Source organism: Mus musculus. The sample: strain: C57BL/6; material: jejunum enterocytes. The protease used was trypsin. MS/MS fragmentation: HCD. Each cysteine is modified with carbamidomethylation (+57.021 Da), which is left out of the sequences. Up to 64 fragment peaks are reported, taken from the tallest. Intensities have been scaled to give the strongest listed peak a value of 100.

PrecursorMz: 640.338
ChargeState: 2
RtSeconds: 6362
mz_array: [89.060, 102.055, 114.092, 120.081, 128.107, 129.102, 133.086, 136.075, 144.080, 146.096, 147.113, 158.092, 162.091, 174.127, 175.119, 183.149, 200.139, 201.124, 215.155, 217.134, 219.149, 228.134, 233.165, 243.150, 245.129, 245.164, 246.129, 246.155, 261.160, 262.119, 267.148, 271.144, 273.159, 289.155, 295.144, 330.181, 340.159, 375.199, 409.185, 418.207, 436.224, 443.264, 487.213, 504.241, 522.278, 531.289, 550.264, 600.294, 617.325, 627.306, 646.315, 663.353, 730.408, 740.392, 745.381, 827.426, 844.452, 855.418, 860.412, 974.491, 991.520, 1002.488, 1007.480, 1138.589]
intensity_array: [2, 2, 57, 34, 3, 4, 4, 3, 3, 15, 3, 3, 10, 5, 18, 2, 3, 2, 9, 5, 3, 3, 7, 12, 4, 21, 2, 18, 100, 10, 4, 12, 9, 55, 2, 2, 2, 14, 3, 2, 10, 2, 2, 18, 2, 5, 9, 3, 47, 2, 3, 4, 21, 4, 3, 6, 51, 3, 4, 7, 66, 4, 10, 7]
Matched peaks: 175.119 is y1 | 246.155 is y2 | 375.199 is y3 | 504.241 is y4 | 617.325 is y5 | 730.408 is y6 | 844.452 is y7 | 991.520 is y8 | 1138.589 is y9 | 289.155 is b2 | 436.224 is b3 | 550.264 is b4 | 663.353 is b5 | 158.092 is y1-NH3 | 487.213 is y4-NH3 | 600.294 is y5-NH3 | 827.426 is y7-NH3 | 974.491 is y8-NH3 | 271.144 is b2-H2O | 114.092 is a1 | 261.160 is a2 | 200.139 is internal-NI-CO | 228.134 is internal-NI | 262.119 is internal-FN | 267.148 is internal-FF-CO | 295.144 is internal-FF | 409.185 is internal-FFN | 102.055 is imm. E | 120.081 is imm. F
Ranking:
1. (ac)-VFFNILEEAR (prob. 80%)